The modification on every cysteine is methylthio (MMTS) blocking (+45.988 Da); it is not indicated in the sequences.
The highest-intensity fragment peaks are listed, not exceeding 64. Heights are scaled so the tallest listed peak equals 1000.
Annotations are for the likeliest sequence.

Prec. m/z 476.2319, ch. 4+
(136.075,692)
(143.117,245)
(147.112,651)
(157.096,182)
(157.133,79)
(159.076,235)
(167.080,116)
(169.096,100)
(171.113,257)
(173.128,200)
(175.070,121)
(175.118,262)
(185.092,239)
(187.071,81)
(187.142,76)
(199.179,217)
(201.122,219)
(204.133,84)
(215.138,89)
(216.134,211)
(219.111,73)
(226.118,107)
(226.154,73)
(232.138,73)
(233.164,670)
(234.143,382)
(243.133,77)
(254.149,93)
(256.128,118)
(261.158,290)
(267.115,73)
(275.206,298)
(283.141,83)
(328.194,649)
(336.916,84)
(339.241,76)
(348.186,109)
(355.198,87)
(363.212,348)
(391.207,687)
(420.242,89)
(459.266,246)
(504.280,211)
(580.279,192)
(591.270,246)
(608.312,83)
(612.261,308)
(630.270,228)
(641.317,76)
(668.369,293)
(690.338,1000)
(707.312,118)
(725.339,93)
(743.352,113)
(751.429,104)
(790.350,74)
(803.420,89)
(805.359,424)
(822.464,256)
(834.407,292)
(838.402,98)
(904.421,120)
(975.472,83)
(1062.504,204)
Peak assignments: 147.112 [y1], 275.206 [y2], 504.280 [y4], 690.338 [y6], 805.359 [y7], 904.421 [y8], 975.472 [y9], 1062.504 [y10], 580.279 [y11++], 630.270 [b6], 743.352 [b7], 612.261 [b6-H2O], 725.339 [b7-H2O], 175.070 [a2], 256.128 [internal PSA], 355.198 [internal PSAV]
Best match: DSDKPSLPSAVDGENDKK
Est. probability: 99%
Monoisotopic mass: 1900.9014 Da; Matched intensity: 31%; Organism: Saccharomyces cerevisiae; Measured neutral mass: 1900.898 Da

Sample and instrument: The sample material stems from Saccharomyces cerevisiae. Recorded for this sample: material: whole cell lysate, affinity pulldown eluate; medium: YPD; time: mid-exponential phase. Proteins were cut into peptides with trypsin. Spectrometer: Q Exactive.